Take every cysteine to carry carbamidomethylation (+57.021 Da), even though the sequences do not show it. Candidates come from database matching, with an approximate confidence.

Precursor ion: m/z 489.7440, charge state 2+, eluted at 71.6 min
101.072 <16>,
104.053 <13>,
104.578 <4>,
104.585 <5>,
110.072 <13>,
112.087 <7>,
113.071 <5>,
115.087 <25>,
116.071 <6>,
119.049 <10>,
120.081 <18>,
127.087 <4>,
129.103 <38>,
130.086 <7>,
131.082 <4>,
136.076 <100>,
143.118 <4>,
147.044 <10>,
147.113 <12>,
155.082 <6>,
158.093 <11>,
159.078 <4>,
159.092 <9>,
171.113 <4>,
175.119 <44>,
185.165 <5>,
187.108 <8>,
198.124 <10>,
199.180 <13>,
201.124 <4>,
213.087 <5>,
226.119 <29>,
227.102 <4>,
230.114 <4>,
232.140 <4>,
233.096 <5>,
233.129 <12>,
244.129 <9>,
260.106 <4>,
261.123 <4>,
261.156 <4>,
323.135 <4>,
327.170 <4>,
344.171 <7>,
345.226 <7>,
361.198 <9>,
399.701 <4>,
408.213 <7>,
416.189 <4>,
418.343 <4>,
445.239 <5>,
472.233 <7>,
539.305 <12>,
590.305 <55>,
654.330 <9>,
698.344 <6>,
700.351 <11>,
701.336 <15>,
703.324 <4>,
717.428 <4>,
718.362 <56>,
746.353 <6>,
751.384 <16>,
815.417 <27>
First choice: YPQTQWR
Confidence in the match: confident, 99%
Modified residues: none | Theoretical neutral mass: 977.4719 Da | Precursor mass error: +1.6 ppm | Intensity explained: 57% | Backbone bonds with an ion: 5 of 6 | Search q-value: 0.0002 | Protein: 2-isopropylmalate synthase (leuA, A0ABR4RF75) | Precursor neutral mass: 977.473 Da | Order not fixed by the main ion series: T4-Q5
Ions assigned: imm. Q = 101.072 | imm. R-NH3 = 112.087 | imm. Y = 136.076 | y_1-NH3 = 158.093 | imm. W = 159.092 | y_1 = 175.119 | int(PQ-CO) = 198.124 | int(PQ) = 226.119 | int(QT) = 230.114 | a_2 = 233.129 | b_2 = 261.123 | y_2-NH3 = 344.171 | y_2 = 361.198 | y_6-NH3²⁺ = 399.701 | y_6²⁺ = 408.213 | y_3-NH3 = 472.233 | y_4 = 590.305 | y_5-H2O = 700.351 | y_5-NH3 = 701.336 | y_5 = 718.362 | y_6 = 815.417

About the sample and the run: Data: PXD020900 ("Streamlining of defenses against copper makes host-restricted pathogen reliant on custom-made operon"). Sample: Bordetella bronchiseptica. Experimental condition: material: cells; medium: Stainer-Scholte medium. The sample was digested using trypsin. The data come from Q Exactive.